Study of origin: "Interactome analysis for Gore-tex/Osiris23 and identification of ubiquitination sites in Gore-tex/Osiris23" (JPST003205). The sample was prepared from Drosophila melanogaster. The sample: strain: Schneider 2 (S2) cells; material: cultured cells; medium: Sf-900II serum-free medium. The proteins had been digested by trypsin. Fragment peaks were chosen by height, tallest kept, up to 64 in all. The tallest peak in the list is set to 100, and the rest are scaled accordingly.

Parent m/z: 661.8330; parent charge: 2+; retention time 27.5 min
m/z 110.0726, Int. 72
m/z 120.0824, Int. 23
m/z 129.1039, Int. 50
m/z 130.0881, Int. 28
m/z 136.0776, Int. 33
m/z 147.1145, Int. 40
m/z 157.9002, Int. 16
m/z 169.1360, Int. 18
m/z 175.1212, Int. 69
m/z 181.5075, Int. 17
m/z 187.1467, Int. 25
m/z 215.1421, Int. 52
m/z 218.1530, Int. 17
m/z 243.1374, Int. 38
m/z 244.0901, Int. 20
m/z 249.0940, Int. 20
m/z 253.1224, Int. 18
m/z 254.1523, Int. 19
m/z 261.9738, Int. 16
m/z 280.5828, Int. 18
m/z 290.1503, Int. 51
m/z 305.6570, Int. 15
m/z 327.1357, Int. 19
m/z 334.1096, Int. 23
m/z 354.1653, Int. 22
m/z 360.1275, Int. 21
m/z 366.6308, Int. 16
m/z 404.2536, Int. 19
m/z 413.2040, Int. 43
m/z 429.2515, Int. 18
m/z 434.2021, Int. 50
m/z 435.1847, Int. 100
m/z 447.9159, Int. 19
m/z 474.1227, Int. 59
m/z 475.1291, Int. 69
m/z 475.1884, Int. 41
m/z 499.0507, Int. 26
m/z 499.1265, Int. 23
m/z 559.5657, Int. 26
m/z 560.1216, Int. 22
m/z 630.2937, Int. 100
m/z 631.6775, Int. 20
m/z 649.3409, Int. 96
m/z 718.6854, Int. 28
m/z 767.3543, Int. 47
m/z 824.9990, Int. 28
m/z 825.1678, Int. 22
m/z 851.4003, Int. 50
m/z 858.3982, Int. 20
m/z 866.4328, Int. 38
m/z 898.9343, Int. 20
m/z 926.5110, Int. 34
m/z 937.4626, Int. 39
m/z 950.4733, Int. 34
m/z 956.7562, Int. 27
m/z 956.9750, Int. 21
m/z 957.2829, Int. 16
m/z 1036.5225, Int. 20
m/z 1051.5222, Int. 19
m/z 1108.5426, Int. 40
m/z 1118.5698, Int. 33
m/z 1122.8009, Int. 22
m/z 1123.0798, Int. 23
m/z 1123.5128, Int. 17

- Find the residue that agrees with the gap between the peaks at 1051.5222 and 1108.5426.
  Between the peaks lies a gap of 57.0204, matching glycine (G), for which the residue mass is 57.0215.

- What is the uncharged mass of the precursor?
  Multiplying (m/z − 1.00728) by 2 gives a neutral mass of 1321.651 Da.

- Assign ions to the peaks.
  y1 +R 175.1212, y5 649.3409, y7 +SD 851.4003, y8 +V 950.4733, y9 +T 1051.5222, y10 +G 1108.5426, b2 +LT 215.1421, b3-H2O 254.1523, a2 187.1467, imm. F 120.0824

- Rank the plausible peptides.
  LTGTVSDPTEFR [very high]

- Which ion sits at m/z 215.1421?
  The ion observed at m/z 215.1421 is b2. It represents the first 2 residues (LT), charge 1+.

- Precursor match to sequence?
  0.0 ppm, based on a calculated m/z of 661.8330.

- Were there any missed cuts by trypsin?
  It has none.

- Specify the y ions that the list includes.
  y1, y5, y7, y8, y9 and y10.